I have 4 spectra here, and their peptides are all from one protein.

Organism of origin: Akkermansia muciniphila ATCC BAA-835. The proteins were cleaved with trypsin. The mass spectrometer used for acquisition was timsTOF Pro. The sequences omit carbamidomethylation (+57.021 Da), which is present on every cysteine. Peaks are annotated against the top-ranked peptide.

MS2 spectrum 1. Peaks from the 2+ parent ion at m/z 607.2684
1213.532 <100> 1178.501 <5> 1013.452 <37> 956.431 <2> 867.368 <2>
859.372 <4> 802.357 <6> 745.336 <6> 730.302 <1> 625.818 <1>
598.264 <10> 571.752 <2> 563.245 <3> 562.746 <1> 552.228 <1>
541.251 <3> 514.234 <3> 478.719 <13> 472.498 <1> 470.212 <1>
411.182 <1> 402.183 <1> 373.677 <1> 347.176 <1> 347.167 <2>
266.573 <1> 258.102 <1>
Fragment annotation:
p	1213.532
y11	1013.452
y10^2	478.719
y6	598.264
y8	802.357
y7	745.336
y9	859.372
y5	541.251
y10	956.431
y12^2	571.752
b10	867.368
y3	347.167
y12-H2O^2	562.746
y10-NH3^2	470.212
First choice: AEGPGGFGGHDGR
Probability: 0.99

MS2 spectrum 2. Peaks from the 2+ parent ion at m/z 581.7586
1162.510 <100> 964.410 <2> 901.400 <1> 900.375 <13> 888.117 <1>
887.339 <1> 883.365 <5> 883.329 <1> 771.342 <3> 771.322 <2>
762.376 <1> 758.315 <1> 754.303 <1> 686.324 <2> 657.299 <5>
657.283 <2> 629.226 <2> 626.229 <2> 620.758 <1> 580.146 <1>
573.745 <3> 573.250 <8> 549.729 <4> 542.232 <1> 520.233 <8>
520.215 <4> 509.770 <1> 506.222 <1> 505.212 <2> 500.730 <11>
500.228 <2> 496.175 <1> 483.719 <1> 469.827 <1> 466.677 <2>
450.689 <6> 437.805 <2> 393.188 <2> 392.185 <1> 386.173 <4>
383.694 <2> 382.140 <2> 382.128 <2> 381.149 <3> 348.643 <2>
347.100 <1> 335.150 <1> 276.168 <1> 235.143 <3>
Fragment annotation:
p	1162.510
y7	900.375
p-NH3^2	573.250
y4	520.233
y7^2	450.689
y7-NH3	883.365
y5	657.299
y6^2	386.173
a2	235.143
y6	771.342
int(ENH)	381.149
y8^2	500.228
y6-NH3	754.303
b4	506.222
y2	276.168
b3	392.185
b6	758.315
b7	887.339
First choice: YVENHDETR
Probability: 0.99

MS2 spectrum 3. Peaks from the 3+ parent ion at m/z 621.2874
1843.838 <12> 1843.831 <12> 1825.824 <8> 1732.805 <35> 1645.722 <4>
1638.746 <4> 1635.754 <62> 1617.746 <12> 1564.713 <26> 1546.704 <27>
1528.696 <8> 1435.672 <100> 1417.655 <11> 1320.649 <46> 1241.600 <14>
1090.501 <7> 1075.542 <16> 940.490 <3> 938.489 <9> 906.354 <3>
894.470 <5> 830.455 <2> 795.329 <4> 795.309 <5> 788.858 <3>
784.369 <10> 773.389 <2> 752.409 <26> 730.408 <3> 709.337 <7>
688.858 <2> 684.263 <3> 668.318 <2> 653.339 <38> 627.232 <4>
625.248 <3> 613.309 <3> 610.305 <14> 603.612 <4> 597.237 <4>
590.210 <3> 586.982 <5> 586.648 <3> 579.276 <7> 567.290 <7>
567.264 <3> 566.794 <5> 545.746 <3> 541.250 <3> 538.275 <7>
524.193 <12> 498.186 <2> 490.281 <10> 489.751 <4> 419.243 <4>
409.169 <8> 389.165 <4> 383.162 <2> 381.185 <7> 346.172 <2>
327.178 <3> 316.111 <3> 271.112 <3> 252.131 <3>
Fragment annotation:
y12	1435.672
y14	1635.754
y11	1320.649
y5	653.339
y15	1732.805
y13-H2O	1546.704
y13	1564.713
y6	752.409
y8	1075.542
y10^2	610.305
b5-H2O	524.193
y14-H2O	1617.746
y12-H2O	1417.655
y4	490.281
y7	938.489
b4-H2O	409.169
y12-H2O^2	709.337
y8^2	538.275
y9^2	566.794
y3	419.243
b9-H2O	906.354
y5^2	327.178
int(AED)	316.111
b6-H2O	625.248
First choice: EPAEDTSGHWVYAMLR
Probability: 0.99

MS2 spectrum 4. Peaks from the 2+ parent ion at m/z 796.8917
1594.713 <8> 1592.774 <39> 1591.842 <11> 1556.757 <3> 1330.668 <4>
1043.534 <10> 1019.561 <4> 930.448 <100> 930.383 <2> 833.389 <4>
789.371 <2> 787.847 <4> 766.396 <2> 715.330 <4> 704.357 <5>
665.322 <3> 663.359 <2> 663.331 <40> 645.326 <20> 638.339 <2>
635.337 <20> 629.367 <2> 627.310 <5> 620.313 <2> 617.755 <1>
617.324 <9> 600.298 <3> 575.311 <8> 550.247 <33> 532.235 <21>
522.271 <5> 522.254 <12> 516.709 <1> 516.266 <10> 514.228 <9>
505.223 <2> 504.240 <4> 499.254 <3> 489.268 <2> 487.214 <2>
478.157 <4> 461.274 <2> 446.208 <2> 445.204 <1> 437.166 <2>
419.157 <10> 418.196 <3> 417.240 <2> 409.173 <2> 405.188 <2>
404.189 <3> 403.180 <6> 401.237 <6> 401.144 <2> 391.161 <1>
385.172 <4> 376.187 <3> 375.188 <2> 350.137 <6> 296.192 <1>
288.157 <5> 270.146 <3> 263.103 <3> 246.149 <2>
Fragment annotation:
y8	930.448
b6	663.331
p	1592.774
b5	550.247
b5-H2O	532.235
b6-H2O	645.326
a6	635.337
a5	522.254
y9	1043.534
b4-H2O	419.157
y5	575.311
int(DSSL)	403.180
b3	350.137
int(SSLL)	401.237
y9^2	522.271
y6	704.357
y7	833.389
y12	1330.668
b2	263.103
b4	437.166
y3	417.240
a4	409.173
First choice: FDSSLLPEESAELR
Probability: 0.99

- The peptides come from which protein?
  Alpha amylase catalytic region (Amuc_1637, B2UM13).

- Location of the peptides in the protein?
  YVENHDETR (342-350), AEGPGGFGGHDGR (392-404), FDSSLLPEESAELR (425-438), EPAEDTSGHWVYAMLR (474-489).

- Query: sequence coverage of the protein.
  Coverage 9% (52/574 residues).